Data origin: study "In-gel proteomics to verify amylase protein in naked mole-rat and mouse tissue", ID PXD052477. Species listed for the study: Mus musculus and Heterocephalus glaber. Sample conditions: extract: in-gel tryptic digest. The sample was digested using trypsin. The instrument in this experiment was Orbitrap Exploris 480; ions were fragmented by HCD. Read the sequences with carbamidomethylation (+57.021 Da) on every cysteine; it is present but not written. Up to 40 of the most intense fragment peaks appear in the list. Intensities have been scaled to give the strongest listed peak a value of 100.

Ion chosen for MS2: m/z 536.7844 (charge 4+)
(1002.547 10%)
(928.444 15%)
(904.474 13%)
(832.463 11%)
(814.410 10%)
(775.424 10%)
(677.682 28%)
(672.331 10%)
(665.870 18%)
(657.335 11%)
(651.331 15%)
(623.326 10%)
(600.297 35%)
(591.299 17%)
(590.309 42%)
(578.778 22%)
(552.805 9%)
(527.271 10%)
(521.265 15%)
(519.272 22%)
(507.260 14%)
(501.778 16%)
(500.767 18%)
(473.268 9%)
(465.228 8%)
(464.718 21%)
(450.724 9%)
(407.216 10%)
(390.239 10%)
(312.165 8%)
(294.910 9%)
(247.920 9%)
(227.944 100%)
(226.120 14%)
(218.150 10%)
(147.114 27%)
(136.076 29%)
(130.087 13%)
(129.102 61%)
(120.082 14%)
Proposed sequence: LN(+0.98)ERHYGGLTGLNKAETAAK
Estimated probability: 0.90
Modified residues: deamidation on N2 | Calculated mass: 2143.1022 Da | Mass error: +2.9 ppm | Matched intensity: 58% | Cleavages seen: 13 of 19 | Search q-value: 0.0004 | Order taken from the database: N2-H5, N13-K14, T17-A18
Fragment assignments: 147.114 y1; 218.150 y2; 390.239 y4; 519.272 y5; 590.309 y6; 832.463 y8; 473.268 y9++; 1002.547 y10; 501.778 y10++; 665.870 y14++; 677.682 y19+++; 651.331 b5; 928.444 b8; 464.718 b8++; 521.265 b9++; 600.297 b11++; 129.102 y1-H2O; 130.087 y1-NH3; 591.299 b11-H2O++; 623.326 a5; 136.076 imm(Y)